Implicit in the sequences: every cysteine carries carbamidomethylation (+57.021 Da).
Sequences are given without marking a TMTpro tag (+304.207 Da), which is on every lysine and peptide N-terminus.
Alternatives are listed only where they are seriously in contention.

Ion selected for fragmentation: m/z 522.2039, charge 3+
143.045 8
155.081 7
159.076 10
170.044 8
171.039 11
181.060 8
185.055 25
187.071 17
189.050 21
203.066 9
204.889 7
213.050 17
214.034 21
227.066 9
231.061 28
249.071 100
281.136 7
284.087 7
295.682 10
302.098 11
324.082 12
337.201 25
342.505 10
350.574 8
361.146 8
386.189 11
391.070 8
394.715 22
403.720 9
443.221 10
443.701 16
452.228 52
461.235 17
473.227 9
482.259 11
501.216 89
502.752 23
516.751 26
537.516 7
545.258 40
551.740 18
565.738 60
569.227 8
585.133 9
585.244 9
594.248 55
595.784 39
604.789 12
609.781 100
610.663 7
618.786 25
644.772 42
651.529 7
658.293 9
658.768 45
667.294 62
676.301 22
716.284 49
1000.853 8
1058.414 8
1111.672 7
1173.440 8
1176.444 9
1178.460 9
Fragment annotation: y2 (249.071), b2++ (295.682), b3++ (386.189), b4++ (443.701), b5++ (501.216), b6++ (565.738), b7++ (594.248), b8++ (658.768), b9++ (716.284), y2-H2O (231.061), b3-H3PO4++ (337.201), b4-H3PO4++ (394.715), b5-H3PO4++ (452.228), b6-H3PO4++ (516.751), b7-H3PO4++ (545.258), b7-H2O++ (585.244), b8-H3PO4++ (609.781), b9-H3PO4++ (667.294), int. EG-CO (159.076), int. EG (187.071), int. DEG-H2O (284.087), int. DEG (302.098)
Peptide: RET(ph)DDEGEDD
Confidence in the match: firm, 99%
Close rivals: none close
PTMs: phosphorylation on T3
Calculated monoisotopic mass: 1563.5898 Da
Mass error: +0.0 ppm
Cleavages seen: 8 of 9
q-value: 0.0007
Taxon: Homo sapiens
Observed mass: 1563.590 Da

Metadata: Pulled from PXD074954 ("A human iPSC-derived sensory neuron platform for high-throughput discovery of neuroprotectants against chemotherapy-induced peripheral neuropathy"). The sample analysed here came from Homo sapiens. Conditions of this sample: run type: fraction series; extract: Fe-NTA phosphopeptide enrichment; fraction: 6. Proteins were proteolysed with trypsin. Note that the data were acquired on Orbitrap Ascend with HCD fragmentation.